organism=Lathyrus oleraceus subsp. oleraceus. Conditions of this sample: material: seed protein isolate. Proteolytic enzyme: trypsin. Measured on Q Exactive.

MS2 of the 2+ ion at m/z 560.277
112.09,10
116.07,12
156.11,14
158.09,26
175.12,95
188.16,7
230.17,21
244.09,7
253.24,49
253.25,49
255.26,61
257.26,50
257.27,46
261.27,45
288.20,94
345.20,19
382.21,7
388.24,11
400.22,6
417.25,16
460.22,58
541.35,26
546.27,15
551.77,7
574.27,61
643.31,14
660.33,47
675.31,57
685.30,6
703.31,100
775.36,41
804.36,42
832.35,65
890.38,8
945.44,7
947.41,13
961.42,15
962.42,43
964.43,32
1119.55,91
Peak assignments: 175.12 = y1+ +R; 288.20 = y2+ +L; 417.25 = y3+ +E; 660.33 = y5+ +NE; 775.36 = y6+ +D; 345.20 = b1+ +(tmt)-D; 460.22 = b2+ +D; 574.27 = b3+ +N; 703.31 = b4+ +E; 832.35 = b5+ +E; 945.44 = b6+ +L; 158.09 = y1-NH3+; 400.22 = y3-NH3+; 643.31 = y5-NH3+; 685.30 = b4-H2O+; 546.27 = a3+; 675.31 = a4+; 804.36 = a5+; 551.77 = parent-NH3++; 1119.55 = parent+; 244.09 = NE internal; 112.09 = Imm-R-NH3; 230.17 = whole tag
First choice: (tmt)-DDNEELR (prob. 0.99)
Elemental formula: C42[13C]4H75N12[15N]O19
Calculated mass: 1118.5407 Da
Matched intensity: 65%
Cleavages seen: 6 of 6
Precursor neutral mass: 1118.539 Da
Order not shown by the fragments: none